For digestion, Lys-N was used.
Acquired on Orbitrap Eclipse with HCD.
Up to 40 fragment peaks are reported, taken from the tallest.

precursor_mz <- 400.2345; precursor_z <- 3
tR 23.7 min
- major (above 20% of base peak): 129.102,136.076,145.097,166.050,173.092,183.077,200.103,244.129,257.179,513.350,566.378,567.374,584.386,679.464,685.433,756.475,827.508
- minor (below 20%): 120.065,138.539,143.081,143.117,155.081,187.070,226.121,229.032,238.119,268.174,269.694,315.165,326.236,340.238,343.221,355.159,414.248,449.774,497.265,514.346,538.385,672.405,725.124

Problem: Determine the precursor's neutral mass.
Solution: Mass (neutral) 1197.682 Da, computed as (m/z − 1.00728) × 3.

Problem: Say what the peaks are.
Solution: 129.10 -> y_1-H2O; 143.08 -> internal AA; 145.10 -> internal TA-CO; 155.08 -> internal TA-H2O; 173.09 -> internal TA; 183.08 -> b_2-NH3; 200.10 -> b_2; 244.13 -> internal TAA; 257.18 -> y_4 2+; 315.17 -> internal TAAA; 343.22 -> y_6 2+; 355.16 -> b_4-NH3; 449.77 -> y_9 2+; 513.35 -> y_4; 584.39 -> y_5; 685.43 -> y_6; 756.48 -> y_7; 827.51 -> y_8

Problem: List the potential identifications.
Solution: AQTAAATAPRIK (0.99)

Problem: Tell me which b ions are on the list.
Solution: b2.

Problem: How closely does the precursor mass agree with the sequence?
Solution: The calculated m/z is 400.2349, so the error is -1.1 ppm.

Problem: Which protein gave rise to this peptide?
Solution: Succinate dehydrogenase [ubiquinone] iron-sulfur subunit, mitochondrial (SDHB, P21912), residues 29 to 40.